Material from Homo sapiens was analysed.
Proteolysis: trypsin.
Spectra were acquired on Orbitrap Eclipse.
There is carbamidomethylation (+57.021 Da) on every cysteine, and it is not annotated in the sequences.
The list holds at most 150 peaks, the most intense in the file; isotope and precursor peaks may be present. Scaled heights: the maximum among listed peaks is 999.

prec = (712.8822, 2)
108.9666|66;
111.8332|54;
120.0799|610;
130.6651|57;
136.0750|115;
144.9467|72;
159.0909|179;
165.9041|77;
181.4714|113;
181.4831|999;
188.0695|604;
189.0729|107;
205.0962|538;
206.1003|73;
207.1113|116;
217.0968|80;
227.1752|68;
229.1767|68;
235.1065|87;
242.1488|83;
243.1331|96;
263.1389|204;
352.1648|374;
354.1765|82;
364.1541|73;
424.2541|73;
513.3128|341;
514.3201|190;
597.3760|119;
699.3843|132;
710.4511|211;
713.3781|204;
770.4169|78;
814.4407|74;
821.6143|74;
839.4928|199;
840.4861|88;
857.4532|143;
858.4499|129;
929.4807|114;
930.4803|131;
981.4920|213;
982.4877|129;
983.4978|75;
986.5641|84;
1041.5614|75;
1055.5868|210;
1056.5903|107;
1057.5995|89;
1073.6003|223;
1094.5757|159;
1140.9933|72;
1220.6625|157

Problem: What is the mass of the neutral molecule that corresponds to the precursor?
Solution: A neutral mass of 1423.750 Da follows from (m/z − 1.00728) × 2.

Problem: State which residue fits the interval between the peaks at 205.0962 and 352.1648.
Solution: The two peaks differ by 147.0686; this matches phenylalanine (F), residue mass 147.0684.

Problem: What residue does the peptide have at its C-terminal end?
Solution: That is tryptophan (W).

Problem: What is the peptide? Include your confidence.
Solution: KNQLLLEFSFW [99%]

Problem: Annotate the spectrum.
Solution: 120.0799: imm F, 205.0962: y1, 352.1648: y2, 1073.6003: b9, 710.4511: b6, 1055.5868: b9-H2O, 839.4928: b7, 159.0909: imm W, 1220.6625: b10, 597.3760: b5, 1056.5903: b9-H2O 13C, 1057.5995: b9-H2O 13C2, 986.5641: b8, 354.1765: b3-NH3, 206.1003: y1 13C

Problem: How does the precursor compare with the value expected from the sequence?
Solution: The theoretical m/z is 712.8823, which gives an error of -0.1 ppm.

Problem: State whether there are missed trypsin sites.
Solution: n = 1; after K1.

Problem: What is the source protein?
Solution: Protein NipSnap homolog 2 (NIPSNAP2, O75323), residues 165 to 175.

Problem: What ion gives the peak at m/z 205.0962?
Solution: m/z 205.0962 is y1: the last residue (W), charge 1+.